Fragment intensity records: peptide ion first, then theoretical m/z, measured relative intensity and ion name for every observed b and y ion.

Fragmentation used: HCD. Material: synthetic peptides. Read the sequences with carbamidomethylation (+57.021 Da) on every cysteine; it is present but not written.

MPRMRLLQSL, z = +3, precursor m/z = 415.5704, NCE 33
[132.102,69%] [y1]
[219.134,32%] [y2]
[336.675,33%] [b5^2]
[385.202,7%] [b3]
[393.217,20%] [b6^2]
[449.759,54%] [b7^2]
[513.789,100%] [b8^2]
[557.305,41%] [b9^2]

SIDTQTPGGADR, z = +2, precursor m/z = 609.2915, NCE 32
[175.119,11%] [y1]
[201.123,25%] [b2]
[286.643,4%] [y6^2]
[290.146,2%] [y2]
[316.150,15%] [b3]
[337.167,1%] [y7^2]
[361.183,1%] [y3]
[417.198,9%] [b4]
[418.204,4%] [y4]
[451.720,1%] [y9^2]
[475.226,7%] [y5]
[509.233,1%] [y10^2]
[545.257,2%] [b5]
[572.279,100%] [y6]
[646.304,3%] [b6]
[673.326,42%] [y7]
[801.385,15%] [y8]
[902.433,16%] [y9]
[1017.460,37%] [y10]

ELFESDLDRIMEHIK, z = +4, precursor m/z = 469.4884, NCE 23
[147.113,4%] [y1]
[243.134,8%] [b2]
[260.197,3%] [y2]
[385.550,4%] [y9^3]
[390.202,1%] [b3]
[423.892,9%] [y10^3]
[452.903,61%] [y11^3]
[463.766,5%] [y7^2]
[495.917,12%] [y12^3]
[521.279,26%] [y8^2]
[526.298,5%] [y4]
[544.940,100%] [y13^3]
[577.821,37%] [y9^2]
[635.335,21%] [y10^2]
[657.339,6%] [y5]
[678.851,89%] [y11^2]
[743.372,22%] [y12^2]

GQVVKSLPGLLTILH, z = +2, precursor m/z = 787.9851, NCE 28
[156.077,100%] [y1]
[186.087,43%] [b2]
[269.161,56%] [y2]
[285.156,89%] [b3]
[382.245,12%] [y3]
[384.224,37%] [b4]
[433.758,1%] [b9^2]
[483.293,14%] [y4]
[490.300,8%] [b10^2]
[512.319,4%] [b5]
[546.842,9%] [b11^2]
[596.377,28%] [y5]
[597.366,25%] [b12^2]
[599.351,14%] [b6]
[645.911,20%] [y12^2]
[653.908,3%] [b13^2]
[695.445,18%] [y13^2]
[709.461,6%] [y6]
[710.450,3%] [b14^2]
[712.435,37%] [b7]
[759.474,4%] [y14^2]
[766.482,4%] [y7]
[809.488,2%] [b8]
[863.535,71%] [y8]
[866.509,2%] [b9]
[976.619,11%] [y9]
[979.594,9%] [b10]
[1063.651,37%] [y10]
[1092.678,6%] [b11]
[1191.746,24%] [y11]
[1193.725,7%] [b12]
[1290.814,9%] [y12]
[1306.809,12%] [b13]
[1389.883,2%] [y13]
[1419.893,21%] [b14]

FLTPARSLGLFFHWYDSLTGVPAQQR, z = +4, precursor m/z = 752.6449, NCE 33
[175.119,11%] [y1]
[261.160,9%] [b2]
[300.167,33%] [y5^2]
[303.178,2%] [y2]
[349.701,2%] [y6^2]
[362.207,3%] [b3]
[431.236,5%] [y3]
[502.273,12%] [y4]
[599.326,100%] [y5]
[698.394,2%] [y6]
[744.411,11%] [b13^2]
[755.416,12%] [y7]
[837.451,7%] [b14^2]
[856.464,7%] [y8]
[886.515,3%] [b8]
[918.983,4%] [b15^2]
[943.536,3%] [b9]
[976.476,9%] [y16^2]
[976.496,9%] [b16^2]
[1020.012,12%] [b17^2]
[1056.620,3%] [b10]
[1155.589,10%] [b20^2]
[1203.688,2%] [b11]
[1334.670,2%] [y12]
[1350.757,4%] [b12]
[1487.816,3%] [b13]

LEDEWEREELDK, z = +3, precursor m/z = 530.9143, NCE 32
[147.113,19%] [y1]
[243.134,17%] [b2]
[262.140,19%] [y2]
[358.161,2%] [b3]
[375.224,8%] [y3]
[395.209,2%] [y6^2]
[459.730,2%] [y7^2]
[479.717,1%] [b7^2]
[487.203,1%] [b4]
[504.266,3%] [y4]
[552.770,15%] [y8^2]
[617.291,23%] [y9^2]
[633.309,2%] [y5]
[674.804,100%] [y10^2]
[739.326,77%] [y11^2]
[789.410,4%] [y6]
[918.453,3%] [y7]
[958.427,3%] [b7]
[1087.469,8%] [b8]
[1104.532,4%] [y8]
[1216.512,4%] [b9]
[1233.575,1%] [y9]

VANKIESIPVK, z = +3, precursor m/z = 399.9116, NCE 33
[147.113,42%] [y1]
[171.113,11%] [b2]
[172.121,3%] [y3^2]
[246.181,12%] [y2]
[285.156,3%] [b3]
[343.234,100%] [y3]
[413.251,3%] [b4]
[456.318,5%] [y4]
[457.289,13%] [y8^2]
[514.311,7%] [y9^2]
[526.335,3%] [b5]
[543.350,13%] [y5]
[549.830,12%] [y10^2]
[655.377,3%] [b6]
[672.393,35%] [y6]
[742.409,5%] [b7]
[785.477,35%] [y7]
[855.493,2%] [b8]
[913.572,6%] [y8]
[952.546,1%] [b9]

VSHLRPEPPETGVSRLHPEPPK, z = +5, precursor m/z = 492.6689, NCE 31
[147.113,15%] [y1]
[187.108,8%] [b2]
[244.166,18%] [y2]
[284.160,70%] [y5^2]
[297.180,6%] [b5^2]
[341.218,100%] [y3]
[406.231,3%] [y11^3]
[410.227,17%] [b7^2]
[437.251,1%] [b4]
[439.914,5%] [y12^3]
[458.754,28%] [b8^2]
[467.249,3%] [b13^3]
[470.261,4%] [y4]
[507.280,6%] [b9^2]
[515.279,8%] [y14^3]
[547.630,15%] [y15^3]
[548.294,12%] [b15^3]
[567.314,11%] [y5]
[571.801,11%] [b10^2]
[580.333,5%] [y10^2]
[585.988,6%] [b16^3]
[593.352,9%] [b5]
[608.844,12%] [y11^2]
[622.995,6%] [y17^3]
[631.674,22%] [b17^3]
[650.836,13%] [b12^2]
[659.367,13%] [y12^2]
[675.029,3%] [y18^3]
[707.040,9%] [b19^3]
[712.724,6%] [y19^3]
[723.889,7%] [y13^2]
[758.410,3%] [y20^3]
[772.415,10%] [y14^2]
[819.447,11%] [b7]
[820.941,6%] [y15^2]
[821.937,4%] [b15^2]
[878.479,11%] [b16^2]
[947.008,3%] [b17^2]

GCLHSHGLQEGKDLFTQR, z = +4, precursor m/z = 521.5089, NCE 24
[175.119,6%] [y1]
[218.059,27%] [b2]
[346.650,7%] [b6^2]
[375.161,7%] [b7^2]
[404.225,32%] [y3]
[431.703,16%] [b8^2]
[482.764,9%] [y8^2]
[495.732,9%] [b9^2]
[510.267,6%] [y13^3]
[511.581,23%] [b14^3]
[539.278,8%] [y14^3]
[547.285,10%] [y9^2]
[551.294,44%] [y4]
[560.254,8%] [b10^2]
[560.603,8%] [b15^3]
[584.964,50%] [y15^3]
[611.315,32%] [y10^2]
[622.659,100%] [y16^3]
[652.812,22%] [b12^2]
[696.367,20%] [y12^2]
[779.405,7%] [y6]

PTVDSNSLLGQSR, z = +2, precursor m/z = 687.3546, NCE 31
[175.119,29%] [y1]
[199.108,75%] [b2]
[262.151,18%] [y2]
[298.176,18%] [b3]
[390.210,7%] [y3]
[413.203,47%] [b4]
[447.231,62%] [y4]
[560.315,56%] [y5]
[638.828,13%] [y12^2]
[673.399,25%] [y6]
[760.431,40%] [y7]
[874.474,39%] [y8]
[961.506,57%] [y9]
[1076.533,100%] [y10]
[1175.601,88%] [y11]
[1276.649,41%] [y12]

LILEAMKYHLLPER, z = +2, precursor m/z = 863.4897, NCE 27
[175.119,25%] [y1]
[227.175,48%] [b2]
[340.259,17%] [b3]
[401.214,100%] [y3]
[469.302,14%] [b4]
[514.298,55%] [y4]
[627.382,25%] [y5]
[693.864,28%] [y11^2]
[750.406,58%] [y12^2]
[927.505,79%] [y7]
[1055.600,33%] [y8]
[1099.597,24%] [b9]
[1186.640,44%] [y9]
[1212.681,24%] [b10]
[1325.765,47%] [b11]
[1499.804,20%] [y12]

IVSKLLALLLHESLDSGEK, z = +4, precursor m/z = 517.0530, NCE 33
[147.113,33%] [y1]
[213.160,35%] [b2]
[333.177,10%] [y3]
[420.209,59%] [y4]
[428.287,24%] [b4]
[501.230,62%] [y9^2]
[535.236,18%] [y5]
[541.371,12%] [b5]
[557.772,35%] [y10^2]
[589.340,21%] [y16^3]
[614.314,34%] [y11^2]
[618.351,31%] [y17^3]
[651.374,54%] [y18^3]
[670.856,43%] [y12^2]
[706.375,79%] [y13^2]
[709.443,12%] [b13^2]
[725.492,25%] [b7]
[735.352,32%] [y7]
[762.917,100%] [y14^2]
[819.459,99%] [y15^2]
[838.576,12%] [b8]
[864.395,44%] [y8]
[1001.453,61%] [y9]
[1114.537,30%] [y10]
[1227.622,14%] [y11]

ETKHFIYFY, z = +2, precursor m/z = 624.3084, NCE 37
[182.081,100%] [y1]
[329.150,67%] [y2]
[359.193,13%] [b3]
[460.237,43%] [b7^2]
[496.251,10%] [b4]
[643.320,47%] [b5]
[756.404,25%] [b6]
[919.467,15%] [b7]